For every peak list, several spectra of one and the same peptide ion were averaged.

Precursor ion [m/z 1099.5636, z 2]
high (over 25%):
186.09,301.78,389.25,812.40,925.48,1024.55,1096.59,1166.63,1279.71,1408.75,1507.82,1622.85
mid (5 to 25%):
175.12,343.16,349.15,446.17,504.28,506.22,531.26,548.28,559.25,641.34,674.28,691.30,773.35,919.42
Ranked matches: {"ANYGGLDVEIAAVIGNHDTLR": "near certain"}
Modifications: none
Explained intensity: 82%
Backbone bonds with an ion: 14 of 20
Protein match: Formyltetrahydrofolate deformylase (purU, P37051)
Organism: Escherichia coli
Residues the ladder does not order: A1-N2, G4-L6, G15-N16, T19-L20
Marked peaks:
ion	m/z
y1	175.12
b2	186.09
GGLD internal	343.16
b3	349.15
y3	389.25
b5-NH3	446.17
y4	504.28
b6-NH3	559.25
y5	641.34
b7-NH3	674.28
b7	691.30
b8-NH3	773.35
y7	812.40
b9	919.42
y8	925.48
y9	1024.55
y11	1166.63
y12	1279.71
y13	1408.75
y14	1507.82
y15	1622.85

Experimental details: This one is from Escherichia coli. Fragmentation | HCD.